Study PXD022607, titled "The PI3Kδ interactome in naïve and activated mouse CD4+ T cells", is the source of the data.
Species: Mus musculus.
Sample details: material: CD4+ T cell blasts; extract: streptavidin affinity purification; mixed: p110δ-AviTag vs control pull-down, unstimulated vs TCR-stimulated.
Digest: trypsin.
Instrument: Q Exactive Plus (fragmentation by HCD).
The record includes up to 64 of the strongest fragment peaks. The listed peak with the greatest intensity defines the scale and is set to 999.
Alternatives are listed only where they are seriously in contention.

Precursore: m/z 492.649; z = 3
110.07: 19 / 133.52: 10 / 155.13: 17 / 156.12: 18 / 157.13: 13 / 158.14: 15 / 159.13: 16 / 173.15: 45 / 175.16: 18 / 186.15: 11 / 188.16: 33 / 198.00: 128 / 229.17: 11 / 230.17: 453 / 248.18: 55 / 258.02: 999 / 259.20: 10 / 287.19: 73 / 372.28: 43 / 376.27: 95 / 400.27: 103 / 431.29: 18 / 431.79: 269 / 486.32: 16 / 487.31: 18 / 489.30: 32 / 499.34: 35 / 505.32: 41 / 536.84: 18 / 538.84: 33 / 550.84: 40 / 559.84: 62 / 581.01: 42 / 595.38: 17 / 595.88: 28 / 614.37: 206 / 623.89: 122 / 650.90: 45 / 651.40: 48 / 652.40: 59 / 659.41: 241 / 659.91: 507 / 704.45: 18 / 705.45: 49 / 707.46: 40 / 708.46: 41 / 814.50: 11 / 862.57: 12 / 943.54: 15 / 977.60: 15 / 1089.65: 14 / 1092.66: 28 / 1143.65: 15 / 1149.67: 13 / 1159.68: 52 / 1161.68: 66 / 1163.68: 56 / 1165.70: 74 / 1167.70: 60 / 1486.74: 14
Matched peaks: 376.27 [y1], 505.32 [y2], 862.57 [y3], 431.79 [y3^2+], 977.60 [y4], 489.30 [y4^2+], 538.84 [y5^2+], 595.38 [y6^2+], 287.19 [b1], 400.27 [b2], 499.34 [b3], 614.37 [b4], 486.32 [b5^2+], 550.84 [b6^2+], 487.31 [y2-H2O], 259.20 [a1], 372.28 [a2], 230.17 [tag ion]
Best match: (tmt)-GLVDK(tmt)EK(tmt) (99%)
Modifications: a TMT 6/10/11-plex tag on the N-terminus, a TMT 6/10/11-plex tag on K5 and a TMT 6/10/11-plex tag on K7
Molecular formula: C58[13C]12H121N12[15N]3O18
Intensity explained: 32%
Bonds covered: 6 of 6
Protein: DNA ligase 1 (Lig1, P37913)
Taxon: Mus musculus
Measured neutral mass: 1474.925 Da
Stretches of unproven order: none